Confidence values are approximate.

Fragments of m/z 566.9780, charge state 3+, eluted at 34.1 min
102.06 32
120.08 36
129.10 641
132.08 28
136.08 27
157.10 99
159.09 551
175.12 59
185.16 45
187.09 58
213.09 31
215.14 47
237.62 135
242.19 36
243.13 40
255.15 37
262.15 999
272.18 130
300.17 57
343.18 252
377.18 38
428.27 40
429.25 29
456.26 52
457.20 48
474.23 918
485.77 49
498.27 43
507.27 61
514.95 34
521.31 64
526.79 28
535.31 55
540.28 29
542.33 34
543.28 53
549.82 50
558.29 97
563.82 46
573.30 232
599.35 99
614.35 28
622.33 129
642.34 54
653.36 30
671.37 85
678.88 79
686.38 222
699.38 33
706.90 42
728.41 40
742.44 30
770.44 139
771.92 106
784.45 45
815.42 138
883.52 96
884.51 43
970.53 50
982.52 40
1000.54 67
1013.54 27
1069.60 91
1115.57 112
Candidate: GVWLKN[Deamidated]GKELVPDSR
P(correct): 99%
Alternatives: -
Modifications: deamidation on N6
Elemental formula: C76H123N21O23
Matched intensity: 79%
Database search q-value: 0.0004
Protein's organism: Homo sapiens
Explained peaks: 262.15 (y2+) | 474.23 (y4+) | 129.10 (a2+) | 159.09 (imm(W)) | 343.18 (b3+) | 573.30 (y5+) | 686.38 (y6+) | 815.42 (y7+) | 237.62 (y4++) | 272.18 (int WL-CO) | 622.33 (y11++) | 1115.57 (y10+) | 771.92 (y13++) | 157.10 (b2+) | 558.29 (y10++) | 678.88 (y12++) | 1000.54 (y9+) | 507.27 (b9++) | 175.12 (y1+) | 300.17 (int WL) | 456.26 (b4+) | 457.20 (y4-NH3+) | 215.14 (int EL-CO) | 563.82 (b10++) | 498.27 (b9-H2O++) | 428.27 (a4+) | 243.13 (int EL) | 377.18 (y3+) | 242.19 (int LK) | 514.95 (y13+++) | 699.38 (b6+) | 102.06 (imm(E)) | 213.09 (int PD) | 653.36 (b12-NH3++) | 429.25 (int KN[Deamidated]GK) | 1013.54 (b9+)

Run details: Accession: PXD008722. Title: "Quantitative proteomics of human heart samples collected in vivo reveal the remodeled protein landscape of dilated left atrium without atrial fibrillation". This sample is of Homo sapiens origin. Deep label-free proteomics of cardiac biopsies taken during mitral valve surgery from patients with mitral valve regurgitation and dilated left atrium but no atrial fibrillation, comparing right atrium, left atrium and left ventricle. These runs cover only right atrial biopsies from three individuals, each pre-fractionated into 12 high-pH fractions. Recorded for this sample: material: right atrium biopsy; clinical group: mitral valve regurgitation; fraction: 5. For digestion, trypsin was used. Instrument: Q Exactive (fragmentation by HCD).